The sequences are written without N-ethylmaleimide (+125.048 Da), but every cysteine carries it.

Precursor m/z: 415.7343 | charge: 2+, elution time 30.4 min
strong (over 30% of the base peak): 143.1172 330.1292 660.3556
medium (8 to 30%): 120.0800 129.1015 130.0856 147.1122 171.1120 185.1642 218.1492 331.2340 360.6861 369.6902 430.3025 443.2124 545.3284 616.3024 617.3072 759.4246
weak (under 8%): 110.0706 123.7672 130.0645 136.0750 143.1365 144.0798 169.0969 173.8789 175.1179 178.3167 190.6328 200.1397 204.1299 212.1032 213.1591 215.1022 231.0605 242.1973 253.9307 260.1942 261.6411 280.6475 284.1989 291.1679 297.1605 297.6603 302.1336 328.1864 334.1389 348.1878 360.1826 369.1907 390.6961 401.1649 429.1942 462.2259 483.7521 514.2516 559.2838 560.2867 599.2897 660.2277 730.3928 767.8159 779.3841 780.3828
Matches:
  AVDDVIAK, very strong
Mods: none
Monoisotopic mass: 829.4545 Da
Precursor error: -0.6 ppm
Share of listed intensity explained: 69%
Precursor neutral mass: 829.454 Da
Order not fixed by the main ion series: none
Assignments:
129.10	y1-H2O
130.09	y1-NH3
143.12	a2
147.11	y1
171.11	b2
185.16	VI-CO internal
200.14	y2-H2O
213.16	VI internal
215.10	VD internal
218.15	y2
231.06	DD internal
284.20	VIA internal
328.19	DVI internal
330.13	VDD internal
331.23	y3
401.16	b4
429.19	VDDV internal
430.30	y4
443.21	DDVI internal
545.33	y5
660.36	y6
759.42	y7

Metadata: The study's record names Yarrowia lipolytica and Rhodotorula toruloides. Recorded for this sample: strain: IFO0880; material: cells; method: label-free data-dependent acquisition, Orbitrap Fusion Lumos. Enzyme: trypsin. Acquired with HCD fragmentation.